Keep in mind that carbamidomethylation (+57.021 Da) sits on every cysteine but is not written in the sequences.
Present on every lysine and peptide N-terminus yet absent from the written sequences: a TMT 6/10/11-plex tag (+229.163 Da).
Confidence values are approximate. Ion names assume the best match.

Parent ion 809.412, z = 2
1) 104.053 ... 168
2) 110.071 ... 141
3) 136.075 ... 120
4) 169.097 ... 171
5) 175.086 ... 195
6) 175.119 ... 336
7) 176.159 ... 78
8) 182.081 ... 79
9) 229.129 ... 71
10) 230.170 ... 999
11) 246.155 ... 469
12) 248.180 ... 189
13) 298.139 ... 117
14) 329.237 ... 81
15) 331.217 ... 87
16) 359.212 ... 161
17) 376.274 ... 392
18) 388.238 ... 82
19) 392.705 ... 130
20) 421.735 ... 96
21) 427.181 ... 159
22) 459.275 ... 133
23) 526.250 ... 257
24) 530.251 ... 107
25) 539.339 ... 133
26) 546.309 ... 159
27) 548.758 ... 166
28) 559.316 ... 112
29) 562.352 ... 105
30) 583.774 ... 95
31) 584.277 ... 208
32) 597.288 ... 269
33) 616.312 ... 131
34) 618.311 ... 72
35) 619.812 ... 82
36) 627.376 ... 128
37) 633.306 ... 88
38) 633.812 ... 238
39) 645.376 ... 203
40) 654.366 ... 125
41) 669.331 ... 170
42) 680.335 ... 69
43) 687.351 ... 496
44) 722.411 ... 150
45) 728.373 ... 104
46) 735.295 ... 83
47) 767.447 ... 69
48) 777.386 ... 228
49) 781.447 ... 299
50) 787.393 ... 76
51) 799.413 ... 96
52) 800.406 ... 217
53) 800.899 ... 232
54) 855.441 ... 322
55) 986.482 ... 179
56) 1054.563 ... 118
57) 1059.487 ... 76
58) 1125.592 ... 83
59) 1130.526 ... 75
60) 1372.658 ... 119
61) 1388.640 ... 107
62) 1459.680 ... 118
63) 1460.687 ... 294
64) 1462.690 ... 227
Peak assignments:
tag ion: 230.17
y2: 246.16
y1: 175.12
parent-NH3++: 800.90
parent-H2O++: 800.41
immonium M: 104.05
b11: 1372.66
y5: 559.32
b5: 728.37
b6: 799.41
b8: 1059.49
b9: 1130.53
y2-NH3: 229.13
Sequence: PTGNEAMEALEAR (confidence 0.99)
Mods: only the fixed ones | Chemical formula: C64[13C]4H113N18[15N]O24S | Intensity explained: 28% | Species: Oceanidesulfovibrio marinus | Observed mass: 1616.809 Da | Order taken from the database: P1-E5, M7-E8, L10-E11

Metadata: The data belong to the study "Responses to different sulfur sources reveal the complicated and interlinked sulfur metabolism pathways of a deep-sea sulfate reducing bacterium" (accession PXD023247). The sample under study is from Oceanidesulfovibrio marinus. Sample details: run type: fraction series; strain: CS1; material: cells. Proteolysis was carried out with trypsin. Spectra were acquired by HCD fragmentation; the instrument was Q Exactive Plus.